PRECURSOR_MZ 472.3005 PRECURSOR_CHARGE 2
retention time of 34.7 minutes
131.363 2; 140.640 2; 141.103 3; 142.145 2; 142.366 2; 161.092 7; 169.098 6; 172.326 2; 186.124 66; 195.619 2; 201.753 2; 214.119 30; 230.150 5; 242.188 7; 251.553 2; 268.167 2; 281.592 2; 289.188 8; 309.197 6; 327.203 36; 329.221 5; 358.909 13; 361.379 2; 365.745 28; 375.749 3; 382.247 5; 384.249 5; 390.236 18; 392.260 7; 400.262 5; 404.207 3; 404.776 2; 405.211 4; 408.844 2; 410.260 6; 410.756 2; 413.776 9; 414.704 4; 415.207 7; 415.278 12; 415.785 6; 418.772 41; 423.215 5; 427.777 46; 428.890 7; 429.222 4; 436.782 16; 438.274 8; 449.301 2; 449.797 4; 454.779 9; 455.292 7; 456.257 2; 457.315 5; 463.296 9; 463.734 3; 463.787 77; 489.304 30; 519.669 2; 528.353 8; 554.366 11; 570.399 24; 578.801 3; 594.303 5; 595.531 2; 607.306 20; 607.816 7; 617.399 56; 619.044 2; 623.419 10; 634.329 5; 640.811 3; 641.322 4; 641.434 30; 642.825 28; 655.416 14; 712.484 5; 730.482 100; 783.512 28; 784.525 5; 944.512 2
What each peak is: y7 730.482; precursor-NH3 2+ 463.787; a2 186.124; y6 617.399; b8 2+ 427.777; b8-H2O 2+ 418.772; b3 327.203; b2 214.119; y5 489.304; b7 783.512; y7 2+ 365.745; y4 390.236; b6 655.416; y8 2+ 415.278; b5 554.366; precursor-H2O 2+ 463.296; y3 289.188; b4-NH3 438.274; y2 161.092; internal LK 242.188; b7 2+ 392.260; internal KVTK 457.315; internal TK 230.150; internal KVT 329.221; y4 2+ 195.619
Candidate: NVLKVTKAA (prob. 0.99)
Modifications: none
Theoretical neutral mass: 942.5862 Da
Mass error: +0.2 ppm
Matched intensity: 66%
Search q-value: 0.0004
Source protein: Small ribosomal subunit protein uS17 (RPS11, P62280)
Neutral mass: 942.586 Da
Residues whose order the peaks leave open: none

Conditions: Organism(s): Homo sapiens. Sample details: material: peripheral blood mononuclear cells; clinical group: acute myeloid leukemia; extract: HLA-bound peptides (immunoprecipitation). Note that the peptides were measured with no protease digestion. Spectra were acquired by CID fragmentation.